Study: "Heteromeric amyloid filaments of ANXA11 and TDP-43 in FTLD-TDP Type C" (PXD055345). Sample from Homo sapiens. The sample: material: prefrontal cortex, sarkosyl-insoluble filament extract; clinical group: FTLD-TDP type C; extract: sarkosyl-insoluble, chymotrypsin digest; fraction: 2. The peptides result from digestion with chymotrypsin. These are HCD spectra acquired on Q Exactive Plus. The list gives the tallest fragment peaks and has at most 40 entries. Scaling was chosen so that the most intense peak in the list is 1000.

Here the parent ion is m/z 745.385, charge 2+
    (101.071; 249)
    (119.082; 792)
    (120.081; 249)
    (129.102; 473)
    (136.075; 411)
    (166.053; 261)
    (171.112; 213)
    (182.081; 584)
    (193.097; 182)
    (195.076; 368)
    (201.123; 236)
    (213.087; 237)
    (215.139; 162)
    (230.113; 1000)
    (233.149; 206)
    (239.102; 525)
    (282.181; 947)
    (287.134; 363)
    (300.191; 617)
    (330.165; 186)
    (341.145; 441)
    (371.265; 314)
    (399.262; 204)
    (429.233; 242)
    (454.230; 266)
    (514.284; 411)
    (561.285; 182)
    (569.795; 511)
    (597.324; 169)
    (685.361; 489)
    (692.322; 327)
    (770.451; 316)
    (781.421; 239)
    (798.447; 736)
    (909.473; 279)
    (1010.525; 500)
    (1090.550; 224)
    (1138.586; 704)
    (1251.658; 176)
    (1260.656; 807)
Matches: {"TQGLERIPDQLGY": 0.99}
Mods: none | Molecular formula: C65H104N18O22 | Monoisotopic mass: 1488.7573 Da | Cleavages seen: 9 of 12 | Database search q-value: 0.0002 | Organism: Homo sapiens | Observed mass: 1488.755 Da
Identified fragments: y1 = 182.081 | y2 = 239.102 | y6 = 692.322 | y9 = 1090.550 | y11 = 1260.656 | b2 = 230.113 | b3 = 287.134 | b6 = 685.361 | b7 = 798.447 | b9 = 1010.525 | b10 = 1138.586 | b10++ = 569.795 | b11 = 1251.658 | b2-NH3 = 213.087 | b7-NH3 = 781.421 | b10-NH3++ = 561.285 | a7 = 770.451 | int. GL = 171.112 | int. PDQ = 341.145 | int. IPDQ = 454.230 | Imm-Q = 101.071 | Imm-Y = 136.075